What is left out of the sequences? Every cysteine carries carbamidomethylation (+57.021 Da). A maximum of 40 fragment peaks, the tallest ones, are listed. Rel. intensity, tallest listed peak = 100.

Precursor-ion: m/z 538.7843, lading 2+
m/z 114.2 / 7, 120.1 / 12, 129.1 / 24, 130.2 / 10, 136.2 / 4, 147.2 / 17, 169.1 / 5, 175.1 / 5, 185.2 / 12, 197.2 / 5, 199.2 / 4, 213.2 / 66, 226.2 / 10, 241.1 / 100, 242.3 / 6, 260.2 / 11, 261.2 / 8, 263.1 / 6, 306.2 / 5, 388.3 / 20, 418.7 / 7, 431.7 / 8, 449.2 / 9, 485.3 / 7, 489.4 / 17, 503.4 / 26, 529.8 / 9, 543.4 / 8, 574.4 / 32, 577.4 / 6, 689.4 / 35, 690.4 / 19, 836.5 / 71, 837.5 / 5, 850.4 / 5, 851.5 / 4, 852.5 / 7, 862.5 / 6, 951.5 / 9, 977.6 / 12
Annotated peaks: y1 +K at 147.2; y2 +L at 260.2; y4 +DK at 503.4; y5 +A at 574.4; y6 +D at 689.4; y7 +F at 836.5; y7++ at 418.7; y8 +D at 951.5; b2 +[Delta:H(2)C(2)]-VD at 241.1; y1-H2O at 129.1; a2 at 213.2; b3 or y3 at 388.3; precursor-H2O++ at 529.8; F immonium at 120.1; y6 iso1 at 690.4; y7 iso1 at 837.5
Possible sequences: {"[Delta:H(2)C(2)]-VDFDADKLK": "65%"}
Precursor neutral mass: 1075.554 Da

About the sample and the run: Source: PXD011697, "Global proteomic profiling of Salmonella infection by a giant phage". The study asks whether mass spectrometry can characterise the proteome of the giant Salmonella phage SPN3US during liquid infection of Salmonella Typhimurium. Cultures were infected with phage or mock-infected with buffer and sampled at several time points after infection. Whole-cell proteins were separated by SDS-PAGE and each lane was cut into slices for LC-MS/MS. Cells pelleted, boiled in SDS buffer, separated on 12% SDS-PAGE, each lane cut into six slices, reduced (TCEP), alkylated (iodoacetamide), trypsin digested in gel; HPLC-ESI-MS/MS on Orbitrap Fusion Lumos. Sample conditions: organism: Salmonella enterica serovar Typhimurium; material: cells; medium: M9CA medium with glucose. Proteins were cut into peptides with trypsin. Mass spectrometer: Orbitrap Fusion Lumos. MS2 resolution: low (0.5 m/z tolerance).